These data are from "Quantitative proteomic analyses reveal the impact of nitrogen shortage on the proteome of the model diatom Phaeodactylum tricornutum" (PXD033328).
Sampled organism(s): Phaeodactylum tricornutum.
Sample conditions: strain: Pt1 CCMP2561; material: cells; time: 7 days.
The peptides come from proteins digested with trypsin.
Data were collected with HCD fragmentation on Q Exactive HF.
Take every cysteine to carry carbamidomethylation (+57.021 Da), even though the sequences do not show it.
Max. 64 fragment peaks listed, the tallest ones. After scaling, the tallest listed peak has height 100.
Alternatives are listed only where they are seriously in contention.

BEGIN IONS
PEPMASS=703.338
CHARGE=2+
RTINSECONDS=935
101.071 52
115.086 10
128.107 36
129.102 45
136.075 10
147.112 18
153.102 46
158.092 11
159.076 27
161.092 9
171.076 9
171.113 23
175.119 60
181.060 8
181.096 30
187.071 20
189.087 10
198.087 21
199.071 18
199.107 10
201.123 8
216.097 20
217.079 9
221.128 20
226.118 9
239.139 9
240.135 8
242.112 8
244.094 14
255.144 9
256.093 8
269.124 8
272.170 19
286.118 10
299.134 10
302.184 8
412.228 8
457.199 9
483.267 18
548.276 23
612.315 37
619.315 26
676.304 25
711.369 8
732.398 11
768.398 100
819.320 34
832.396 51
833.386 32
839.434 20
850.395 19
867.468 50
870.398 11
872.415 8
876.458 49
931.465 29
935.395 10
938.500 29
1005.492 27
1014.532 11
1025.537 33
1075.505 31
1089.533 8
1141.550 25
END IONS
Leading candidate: TSQSAVGVEAGM(ox)PR
Conf.: firm, 99%
Mods: oxidation on M12 | Chemical formula: C56H96N18O22S | Calculated mass: 1404.6667 Da | From protein: Uncharacterized protein (PHATRDRAFT_45587, B7FY67) | Species: Phaeodactylum tricornutum | Observed mass: 1404.661 Da
Identified fragments: 175.119 y(1); 272.170 y(2); 676.304 y(6); 832.396 y(8); 931.465 y(9); 1089.533 y(11); 189.087 b(2); 158.092 y(1)-17; 255.144 y(2)-17; 412.228 y(4)-64; 483.267 y(5)-64; 768.398 y(8)-64; 867.468 y(9)-64; 938.500 y(10)-64; 1025.537 y(11)-64; 171.076 b(2)-18; 299.134 b(3)-18; 457.199 b(5)-18; 161.092 a(2); 101.071 Imm-Q